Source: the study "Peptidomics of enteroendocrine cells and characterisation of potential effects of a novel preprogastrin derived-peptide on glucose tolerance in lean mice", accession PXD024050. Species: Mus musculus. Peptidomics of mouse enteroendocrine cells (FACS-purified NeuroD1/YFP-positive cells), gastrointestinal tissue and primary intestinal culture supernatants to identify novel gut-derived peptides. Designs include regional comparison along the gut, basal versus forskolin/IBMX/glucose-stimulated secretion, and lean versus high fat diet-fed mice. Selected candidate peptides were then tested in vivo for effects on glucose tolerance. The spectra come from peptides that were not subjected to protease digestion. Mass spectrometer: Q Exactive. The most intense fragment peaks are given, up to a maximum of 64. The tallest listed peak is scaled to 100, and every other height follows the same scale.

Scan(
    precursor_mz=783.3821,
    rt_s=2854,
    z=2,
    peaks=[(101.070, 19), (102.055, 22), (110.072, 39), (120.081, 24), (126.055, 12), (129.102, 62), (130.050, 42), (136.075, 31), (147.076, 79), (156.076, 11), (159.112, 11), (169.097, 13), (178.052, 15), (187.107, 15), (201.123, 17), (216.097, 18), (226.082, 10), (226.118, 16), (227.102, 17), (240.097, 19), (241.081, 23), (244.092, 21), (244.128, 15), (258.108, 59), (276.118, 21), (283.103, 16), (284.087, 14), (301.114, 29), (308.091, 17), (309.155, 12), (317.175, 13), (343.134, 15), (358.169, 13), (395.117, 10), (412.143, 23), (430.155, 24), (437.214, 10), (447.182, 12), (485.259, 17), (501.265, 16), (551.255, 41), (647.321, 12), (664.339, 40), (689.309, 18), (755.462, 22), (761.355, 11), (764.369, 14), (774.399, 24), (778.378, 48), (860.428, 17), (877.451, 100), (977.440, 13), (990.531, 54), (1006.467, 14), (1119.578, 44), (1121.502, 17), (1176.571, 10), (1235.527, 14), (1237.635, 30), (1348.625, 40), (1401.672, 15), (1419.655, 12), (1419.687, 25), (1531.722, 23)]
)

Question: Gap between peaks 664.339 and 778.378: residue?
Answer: The gap equals 114.039 and corresponds to asparagine (N), which has a residue mass of 114.043.

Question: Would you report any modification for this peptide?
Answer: No, none.

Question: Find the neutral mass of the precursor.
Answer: The m/z less the proton mass (1.00728), all multiplied by 2, is 1564.750 Da.

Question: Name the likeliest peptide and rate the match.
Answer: LGEHNINVLEGNEQ
Probability correct: 0.99
Could also be: none in contention

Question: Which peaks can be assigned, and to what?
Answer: y1 +Q 147.076, y2 +E 276.118, y4 +GN 447.182, y6 +LE 689.309, b4 437.214, b5 +N 551.255, b6 +I 664.339, b7 +N 778.378, b8 +V 877.451, b9 +L 990.531, b10 +E 1119.578, b13 +GNE 1419.687, y1-NH3 130.050, y2-H2O 258.108, y4-NH3 430.155, b7-NH3 761.355, b8-NH3 860.428, b13-H2O 1401.672, int. NE-CO 216.097, int. NE-H2O 226.082, int. NE 244.092, int. EGN-H2O 283.103, int. EGN 301.114, imm Q 101.070, imm E 102.055, imm H 110.072

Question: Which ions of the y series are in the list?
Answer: y1, y2, y4 and y6.

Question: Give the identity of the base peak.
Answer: The ion b8 gives the peak at m/z 877.451; it corresponds to the first 8 residues (LGEHNINV), charge 1+.

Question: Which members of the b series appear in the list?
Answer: b4, b5, b6, b7, b8, b9, b10 and b13.

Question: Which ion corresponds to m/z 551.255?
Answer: Identity of m/z 551.255: b5 - the first 5 residues (LGEHN), charge 1+.